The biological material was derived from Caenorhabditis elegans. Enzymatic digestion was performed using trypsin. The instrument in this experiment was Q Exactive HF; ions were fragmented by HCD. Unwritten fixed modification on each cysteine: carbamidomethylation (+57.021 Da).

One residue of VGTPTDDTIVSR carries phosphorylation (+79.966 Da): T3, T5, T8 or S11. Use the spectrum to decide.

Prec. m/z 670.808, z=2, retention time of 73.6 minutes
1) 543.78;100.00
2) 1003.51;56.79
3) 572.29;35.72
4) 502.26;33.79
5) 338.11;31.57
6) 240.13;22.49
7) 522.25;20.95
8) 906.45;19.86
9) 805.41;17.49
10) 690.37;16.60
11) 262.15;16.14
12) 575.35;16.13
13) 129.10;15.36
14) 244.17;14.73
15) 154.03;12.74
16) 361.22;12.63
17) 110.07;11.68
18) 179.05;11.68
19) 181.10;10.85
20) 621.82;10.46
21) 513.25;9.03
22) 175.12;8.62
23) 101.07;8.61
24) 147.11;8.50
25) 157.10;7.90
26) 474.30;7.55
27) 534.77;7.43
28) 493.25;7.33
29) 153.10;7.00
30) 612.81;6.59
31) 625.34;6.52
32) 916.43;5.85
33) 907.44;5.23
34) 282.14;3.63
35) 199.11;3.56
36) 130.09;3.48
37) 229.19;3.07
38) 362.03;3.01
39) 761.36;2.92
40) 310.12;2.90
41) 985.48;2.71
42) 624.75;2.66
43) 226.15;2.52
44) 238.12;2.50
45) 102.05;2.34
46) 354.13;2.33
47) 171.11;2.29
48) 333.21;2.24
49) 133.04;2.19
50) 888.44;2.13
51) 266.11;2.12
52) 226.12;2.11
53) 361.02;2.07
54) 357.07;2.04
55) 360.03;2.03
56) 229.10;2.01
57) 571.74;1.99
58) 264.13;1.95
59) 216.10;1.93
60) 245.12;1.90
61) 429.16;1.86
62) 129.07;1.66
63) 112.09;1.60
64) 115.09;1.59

On the basis of b(3) at 338.11, y(9) 2+ at 502.26 and y(9) at 1003.51, the site that fits is T3, not T5. With the modification on T3 there is a fit to b(3) at 338.11, y(9) 2+ at 502.26 and y(9) at 1003.51; with it on T8 there is not. Evidence: b(3) at 338.11, y(9) 2+ at 502.26 and y(9) at 1003.51. Fits T3. Does not fit S11. T3 is the modified position, so the peptide reads VGT[+79.9663]PTDDTIVSR.

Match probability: 0.99
Fragment annotation: 543.78 y(10)-H3PO4 2+; 1003.51 y(9); 572.29 y(11)-H3PO4 2+; 502.26 y(9) 2+; 338.11 b(3); 240.13 b(3)-H3PO4; 906.45 y(8); 805.41 y(7); 690.37 y(6); 262.15 y(2); 575.35 y(5); 129.10 a(2); 361.22 y(3); 181.10 internal-PT-H2O; 621.82 p-H3PO4 2+; 175.12 y(1); 157.10 b(2); 474.30 y(4); 493.25 y(9)-H2O 2+; 199.11 internal-PT; 310.12 a(3); 171.11 internal-PT-CO; 888.44 y(8)-H2O; 245.12 y(2)-NH3; 429.16 internal-PTDD; 112.09 immonium R-NH3